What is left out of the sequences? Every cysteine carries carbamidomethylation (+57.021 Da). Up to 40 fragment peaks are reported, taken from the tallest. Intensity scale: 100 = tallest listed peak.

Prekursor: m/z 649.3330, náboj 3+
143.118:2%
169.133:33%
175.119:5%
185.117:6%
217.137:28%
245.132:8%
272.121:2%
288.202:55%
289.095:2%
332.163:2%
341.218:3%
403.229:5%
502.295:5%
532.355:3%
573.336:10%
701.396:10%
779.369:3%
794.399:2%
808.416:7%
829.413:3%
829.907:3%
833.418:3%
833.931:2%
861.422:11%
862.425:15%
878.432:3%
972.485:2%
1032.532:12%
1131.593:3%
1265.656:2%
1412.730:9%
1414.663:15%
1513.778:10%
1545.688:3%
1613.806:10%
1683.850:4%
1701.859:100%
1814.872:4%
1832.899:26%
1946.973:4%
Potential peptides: no reliable match

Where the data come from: The sample was sourced from Arabidopsis thaliana. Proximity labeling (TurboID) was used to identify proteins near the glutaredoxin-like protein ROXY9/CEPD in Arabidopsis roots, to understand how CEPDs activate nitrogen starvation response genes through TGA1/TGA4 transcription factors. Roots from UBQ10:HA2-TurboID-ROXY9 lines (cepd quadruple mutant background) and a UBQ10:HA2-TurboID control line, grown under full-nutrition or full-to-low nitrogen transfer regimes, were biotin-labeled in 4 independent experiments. The sample: strain: Col-0; material: root; treatment: biotin 150 µM, 1 h; extract: streptavidin pull-down of biotinylated proteins. The proteins underwent trypsin digestion. Instrument used: Q Exactive HF. Multiply charged fragments may be listed at their singly charged m/z, since the data were charge-deconvoluted.